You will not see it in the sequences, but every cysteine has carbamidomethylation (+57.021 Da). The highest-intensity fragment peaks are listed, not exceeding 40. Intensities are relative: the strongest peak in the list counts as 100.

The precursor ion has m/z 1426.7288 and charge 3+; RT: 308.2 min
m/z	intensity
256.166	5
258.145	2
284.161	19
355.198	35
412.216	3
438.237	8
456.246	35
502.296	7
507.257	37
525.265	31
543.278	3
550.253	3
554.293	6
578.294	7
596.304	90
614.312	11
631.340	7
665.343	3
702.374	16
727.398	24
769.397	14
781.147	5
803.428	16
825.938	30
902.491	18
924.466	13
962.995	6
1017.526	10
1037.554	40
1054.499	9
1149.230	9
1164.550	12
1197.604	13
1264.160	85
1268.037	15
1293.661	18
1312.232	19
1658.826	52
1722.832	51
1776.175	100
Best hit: (+42.01)-AAVATSALPEAQKQELLCTYAALILSDDKM(+15.99)DVTAENIQK 90%
Mods: acetylation on the N-terminus and oxidation on M30; Chemical formula: C184H305N47O65S2; Monoisotopic mass: 4277.1447 Da; Precursor mass error: +4.6 ppm; Share of listed intensity explained: 57%; Cleavages seen: 16 of 38; From protein: 60S ribosomal protein P1 (A0A0F6VX85); Position in protein: 2-40; Organism: Toxoplasma gondii
Peak labels:
256.166	5	a3
258.145	2	y2-NH3
284.161	19	b3
355.198	35	b4
412.216	3	?
438.237	8	b5-H2O
456.246	35	b5
502.296	7	y4
507.257	37	?
525.265	31	b6-H2O
543.278	3	b6
550.253	3	?
554.293	6	int(PEAQK)
578.294	7	?
596.304	90	b7-H2O
614.312	11	b7
631.340	7	y5
665.343	3	?
702.374	16	y6
727.398	24	b8
769.397	14	b15++
781.147	5	?
803.428	16	y7
825.938	30	b16++
902.491	18	y8
924.466	13	?
962.995	6	?
1017.526	10	y9
1037.554	40	?
1054.499	9	?
1149.230	9	?
1164.550	12	y10
1197.604	13	?
1264.160	85	?
1268.037	15	?
1293.661	18	?
1312.232	19	?
1658.826	52	y15-CH4SO
1722.832	51	y15
1776.175	100	?

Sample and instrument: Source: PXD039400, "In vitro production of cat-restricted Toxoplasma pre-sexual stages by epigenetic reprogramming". Organisms in this study: Homo sapiens and Toxoplasma gondii RH. Sample details: strain: RH AP2XII-1 mAID / AP2XI-2 mAID; material: infected human foreskin fibroblast cells; genotype: AP2XII-1 and AP2XI-2 conditional double knockdown (auxin-inducible degron); treatment: indole-3-acetic acid (AP2 depletion); time: 48 h; medium: DMEM with 10% fetal bovine serum. The peptides come from proteins digested with trypsin. The mass spectrometer used for acquisition was Q Exactive HF.